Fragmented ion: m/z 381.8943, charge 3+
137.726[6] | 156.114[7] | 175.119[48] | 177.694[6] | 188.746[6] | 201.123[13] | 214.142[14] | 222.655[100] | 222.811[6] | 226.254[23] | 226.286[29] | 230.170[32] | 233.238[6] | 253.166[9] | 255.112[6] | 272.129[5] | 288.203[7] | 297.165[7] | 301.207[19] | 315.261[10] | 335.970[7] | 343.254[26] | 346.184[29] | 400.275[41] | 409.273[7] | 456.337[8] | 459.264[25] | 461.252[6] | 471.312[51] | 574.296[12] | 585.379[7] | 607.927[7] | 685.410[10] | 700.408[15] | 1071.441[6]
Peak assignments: 175.119 y1, 230.170 cleaved tag, 301.207 b1, 346.184 y3, 400.275 b2, 459.264 y4, 471.312 b3, 574.296 y5, 685.410 b5
Call: [TMT6plex]-AVAVDLGNR
Assignment confidence: almost certain
PTMs: a TMT 6/10/11-plex tag on the N-terminus | Formula: C46[13C]4H87N14[15N]O15 | Calculated mass: 1142.6611 Da | Precursor mass error: +0.0 ppm | Neutral mass: 1142.661 Da | Stretches of unproven order: G7-N8

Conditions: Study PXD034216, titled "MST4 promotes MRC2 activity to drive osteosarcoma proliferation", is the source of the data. Sample species: Homo sapiens. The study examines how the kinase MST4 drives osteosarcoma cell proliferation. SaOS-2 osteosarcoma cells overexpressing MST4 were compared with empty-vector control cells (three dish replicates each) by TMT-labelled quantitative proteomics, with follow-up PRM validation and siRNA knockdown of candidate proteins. Sample conditions: strain: SaOS-2; material: osteosarcoma cells; tmt mix: MST4 overexpression and empty vector control, three replicates each. The protein sample was treated with trypsin for digestion. Tandem mass spectra were obtained on Orbitrap Fusion by means of HCD fragmentation.